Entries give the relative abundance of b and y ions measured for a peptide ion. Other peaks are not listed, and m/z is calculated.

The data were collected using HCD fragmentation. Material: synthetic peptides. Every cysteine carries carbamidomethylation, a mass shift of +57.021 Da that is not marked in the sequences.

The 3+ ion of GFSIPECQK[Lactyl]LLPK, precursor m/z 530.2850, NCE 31
147.113 46 y1
205.097 36 b2
235.670 1 y4++
244.166 100 y2
292.129 15 b3
335.729 1 y5++
357.250 12 y3
399.758 1 y6++
405.213 2 b4
470.334 4 y4
479.773 2 y7++
616.803 1 b10++
670.450 7 y5
791.339 1 b7
798.508 4 y6

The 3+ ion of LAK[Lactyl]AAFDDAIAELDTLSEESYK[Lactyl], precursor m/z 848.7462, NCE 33
110.071 15 y1++
185.128 22 b2
385.245 49 b3
452.724 7 b8++
456.282 32 b4
488.243 11 b9++
527.319 33 b5
580.303 13 b11++
598.272 9 y4
674.387 16 b6
727.314 33 y5
789.414 18 b7
814.346 85 y6
904.441 48 b8
927.431 32 y7
975.478 100 b9
1028.478 46 y8
1088.562 20 b10
1143.505 78 y9
1256.589 42 y10
1385.632 24 y11
1456.669 31 y12

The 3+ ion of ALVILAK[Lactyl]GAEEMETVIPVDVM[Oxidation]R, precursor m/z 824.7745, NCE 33
175.119 41 y1
185.128 39 b2
284.197 37 b3
366.689 16 y6++
397.281 32 b4
421.223 7 y3
423.231 5 y7++
510.365 10 b5
536.250 16 y4
581.402 18 b6
635.318 13 y5
732.371 100 y6
781.518 12 b7
838.540 6 b8
845.455 39 y7
909.577 10 b9
944.523 13 y8
1038.619 9 b10
1045.571 11 y9
1167.662 15 b11

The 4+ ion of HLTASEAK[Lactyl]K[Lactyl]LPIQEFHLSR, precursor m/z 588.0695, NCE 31
175.119 13 y1
251.150 17 b2
256.651 3 y4++
262.151 17 y2
306.159 1 y7+++
320.158 1 b6++
343.854 1 y8+++
352.198 3 b3
375.235 9 y3
376.205 12 y9+++
413.900 3 y10+++
423.235 8 b4
455.735 2 b8++
458.735 64 y7++
510.267 7 b5
512.294 14 y4
515.277 6 y8++
555.793 8 b9++
563.804 100 y9++
564.305 62 b14+++
570.989 1 y13+++
612.335 6 b10++
620.346 26 y10++
639.310 16 b6
659.362 18 y5
710.347 21 b7
720.404 7 y11++
781.433 1 b13++
788.405 22 y6
820.462 2 y12++
845.954 1 b14++
855.981 2 y13++
910.463 21 b8
916.464 47 y7
1029.548 9 y8
1110.579 18 b9
1126.600 22 y9
1223.663 1 b10
1239.684 1 y10

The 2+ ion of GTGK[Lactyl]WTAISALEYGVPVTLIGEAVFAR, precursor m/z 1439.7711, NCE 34
175.119 22 y1
393.224 10 y3
416.214 9 b4
563.330 11 y5
602.293 14 b5
749.394 15 y7
862.478 15 y8
887.462 14 b8
1272.731 100 y12
1428.821 32 y14
1591.884 30 y15
1720.927 22 y16
1992.080 17 y19

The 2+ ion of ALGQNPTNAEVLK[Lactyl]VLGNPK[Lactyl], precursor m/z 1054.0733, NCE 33
185.128 55 b2
242.150 16 b3
370.208 32 b4
484.251 34 b5
713.401 11 y12++
796.395 9 b8
812.451 15 y14++
867.432 10 b9
1240.715 63 y10
1311.752 67 y11
1425.795 40 y12
1526.842 28 y13
1623.895 100 y14
1737.938 19 y15

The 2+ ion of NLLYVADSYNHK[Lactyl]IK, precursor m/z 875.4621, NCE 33
147.113 10 y1
228.134 80 b2
260.197 4 y2
341.218 100 b3
460.313 15 y3
504.282 12 b4
574.291 6 y9++
597.372 18 y4
623.825 4 y10++
705.357 7 y11++
711.415 12 y5
761.899 11 y12++
874.478 9 y6
961.510 28 y7
1076.537 31 y8
1147.574 79 y9
1246.643 52 y10
1409.706 58 y11
1522.790 13 y12

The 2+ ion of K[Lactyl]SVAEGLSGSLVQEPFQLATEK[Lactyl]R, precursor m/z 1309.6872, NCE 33
175.119 50 y1
288.155 9 b2
375.235 21 y2
387.224 20 b3
504.278 11 y3
605.325 17 y4
676.362 34 y5
789.446 11 y6
917.505 13 y7
931.486 13 y16++
1161.626 100 y9
1290.669 87 y10
1418.727 40 y11
1517.796 31 y12
1630.880 17 y13
1774.933 26 y15
1861.965 30 y16

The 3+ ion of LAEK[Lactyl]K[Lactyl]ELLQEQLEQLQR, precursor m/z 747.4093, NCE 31
175.119 42 y1
303.178 24 y2
314.171 6 b3
357.705 14 b5++
416.262 51 y3
422.227 8 b6++
514.287 4 b4
544.320 48 y4
599.340 29 b9++
663.861 22 b10++
673.363 100 y5
786.447 63 y6
843.446 93 b6
914.505 28 y7
956.530 54 b7
1043.548 20 y8
1069.614 4 b8
1197.672 2 b9
1284.691 4 y10
1824.959 3 b14